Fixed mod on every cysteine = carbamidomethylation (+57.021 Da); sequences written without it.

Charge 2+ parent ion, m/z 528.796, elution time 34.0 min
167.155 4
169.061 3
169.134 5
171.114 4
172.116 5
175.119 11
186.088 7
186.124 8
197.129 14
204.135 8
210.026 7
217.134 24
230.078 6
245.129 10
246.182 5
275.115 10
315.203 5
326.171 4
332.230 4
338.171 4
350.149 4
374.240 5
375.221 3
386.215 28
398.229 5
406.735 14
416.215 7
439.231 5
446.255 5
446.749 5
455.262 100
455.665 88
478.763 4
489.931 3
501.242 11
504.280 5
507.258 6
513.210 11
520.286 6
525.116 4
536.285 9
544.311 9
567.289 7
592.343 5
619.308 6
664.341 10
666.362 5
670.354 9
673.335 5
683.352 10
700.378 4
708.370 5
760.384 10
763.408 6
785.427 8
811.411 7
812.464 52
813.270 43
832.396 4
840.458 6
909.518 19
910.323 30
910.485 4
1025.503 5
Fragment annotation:
m/z 246.182: y2 +VK
m/z 374.240: y3 +Q
m/z 812.464: y7
m/z 406.735: y7++
m/z 909.518: y8 +P
m/z 455.262: y8++
m/z 245.129: b2 +FP
m/z 683.352: b6
m/z 811.411: b7 +Q
m/z 910.485: b8 +V
m/z 446.255: y8-H2O++
m/z 446.749: y8-NH3++
m/z 217.134: a2
m/z 520.286: parent-NH3++
m/z 439.231: int E(-18.01)QAK
m/z 536.285: int PE(-18.01)QAK
m/z 664.341: int PE(-18.01)QAKQ
What it could be:
1) FPE(-18.01)QAKQVK: probable, 85%
Calculated mass: 1055.5764 Da; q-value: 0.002; Species: Chlamydomonas reinhardtii; Residues whose order the peaks leave open: E3-K6

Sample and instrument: Sample species: Chlamydomonas reinhardtii. Digestion: trypsin. Tandem mass spectra were obtained on Orbitrap Exploris 480.